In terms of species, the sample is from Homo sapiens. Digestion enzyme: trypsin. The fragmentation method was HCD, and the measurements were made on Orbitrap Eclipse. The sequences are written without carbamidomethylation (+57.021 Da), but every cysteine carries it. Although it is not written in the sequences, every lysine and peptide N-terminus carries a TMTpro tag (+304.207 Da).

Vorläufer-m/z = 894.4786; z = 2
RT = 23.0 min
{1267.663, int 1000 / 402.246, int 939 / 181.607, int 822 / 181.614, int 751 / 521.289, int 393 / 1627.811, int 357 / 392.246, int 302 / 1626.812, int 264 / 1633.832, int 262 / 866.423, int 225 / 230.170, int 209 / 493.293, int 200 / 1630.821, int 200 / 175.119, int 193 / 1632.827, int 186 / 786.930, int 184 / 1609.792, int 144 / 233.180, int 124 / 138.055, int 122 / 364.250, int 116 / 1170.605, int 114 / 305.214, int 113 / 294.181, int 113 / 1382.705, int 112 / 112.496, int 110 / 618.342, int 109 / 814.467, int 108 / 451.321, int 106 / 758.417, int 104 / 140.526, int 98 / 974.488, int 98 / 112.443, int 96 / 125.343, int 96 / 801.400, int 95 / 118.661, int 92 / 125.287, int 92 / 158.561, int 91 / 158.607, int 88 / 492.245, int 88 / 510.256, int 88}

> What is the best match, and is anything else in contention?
{"SEPPVSEQLDVAGR": 0.99}

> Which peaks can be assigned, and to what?
1267.663 y12, 402.246 y4, 521.289 b2, 392.246 b1, 493.293 a2, 175.119 y1, 364.250 a1, 1170.605 y11, 305.214 intact tag, 294.181 int. PPV, 618.342 b3, 814.467 b5, 758.417 y7, 974.488 y9, 510.256 int. PPVSE

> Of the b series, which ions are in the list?
b1, b2, b3 and b5.